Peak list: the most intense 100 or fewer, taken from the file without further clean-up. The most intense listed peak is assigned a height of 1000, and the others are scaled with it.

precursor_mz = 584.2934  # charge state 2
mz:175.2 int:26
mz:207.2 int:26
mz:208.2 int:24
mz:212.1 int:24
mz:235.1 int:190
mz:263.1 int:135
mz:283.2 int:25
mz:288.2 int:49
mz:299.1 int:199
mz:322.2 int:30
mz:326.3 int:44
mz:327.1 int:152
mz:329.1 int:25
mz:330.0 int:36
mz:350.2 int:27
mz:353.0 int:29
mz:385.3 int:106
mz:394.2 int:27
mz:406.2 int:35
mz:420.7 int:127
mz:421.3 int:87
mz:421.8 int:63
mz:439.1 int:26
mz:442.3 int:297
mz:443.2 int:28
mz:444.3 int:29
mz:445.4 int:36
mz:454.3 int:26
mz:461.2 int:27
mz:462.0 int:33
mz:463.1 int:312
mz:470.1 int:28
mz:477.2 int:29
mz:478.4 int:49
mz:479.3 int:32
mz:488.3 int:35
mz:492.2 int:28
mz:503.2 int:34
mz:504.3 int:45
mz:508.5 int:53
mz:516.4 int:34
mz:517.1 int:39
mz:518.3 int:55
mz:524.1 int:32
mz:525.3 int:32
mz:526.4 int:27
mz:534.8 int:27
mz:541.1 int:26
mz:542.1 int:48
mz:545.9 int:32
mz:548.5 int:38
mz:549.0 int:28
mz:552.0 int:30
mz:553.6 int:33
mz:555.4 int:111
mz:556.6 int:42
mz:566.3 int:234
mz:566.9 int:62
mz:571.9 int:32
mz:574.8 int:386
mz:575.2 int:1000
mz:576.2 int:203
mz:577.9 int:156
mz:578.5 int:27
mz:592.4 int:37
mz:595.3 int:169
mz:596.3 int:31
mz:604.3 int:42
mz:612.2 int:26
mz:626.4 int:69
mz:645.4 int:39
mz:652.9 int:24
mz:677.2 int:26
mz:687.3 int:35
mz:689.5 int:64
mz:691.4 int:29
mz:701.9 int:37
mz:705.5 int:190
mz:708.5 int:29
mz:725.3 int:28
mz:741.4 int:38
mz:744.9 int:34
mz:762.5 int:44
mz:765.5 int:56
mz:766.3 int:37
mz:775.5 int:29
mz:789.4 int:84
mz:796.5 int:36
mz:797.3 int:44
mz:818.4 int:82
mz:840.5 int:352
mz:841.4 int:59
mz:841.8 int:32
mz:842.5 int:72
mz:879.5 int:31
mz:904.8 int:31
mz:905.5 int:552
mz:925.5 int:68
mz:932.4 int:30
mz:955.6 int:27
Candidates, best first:
#1 VYSELLGSDGK, probability 0.99
PTMs: none
Mass error: -8.3 ppm
Matched intensity: 35%
Cleavages seen: 5 of 10
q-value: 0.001
Species: Prymnesium parvum
Assignments: a2 (235.1), b2 (263.1), a3 (322.2), b3 (350.2), y4 (406.2), b4-H2O (461.2), y5 (463.1), precursor-H2O++ (575.2), y6 (576.2), b6 (705.5), y8 (818.4), y9 (905.5)

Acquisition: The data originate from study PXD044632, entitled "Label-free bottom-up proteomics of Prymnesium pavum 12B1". Organism of origin: Prymnesium parvum. The sample: strain: 12B1; material: lyophilized cell pellet; extract: tryptic peptides (urea/SDS lysate). Proteins were cut into peptides with trypsin. The fragmentation method was CID, and the measurements were made on Orbitrap Fusion. Fragment m/z values are accurate only to about 0.5.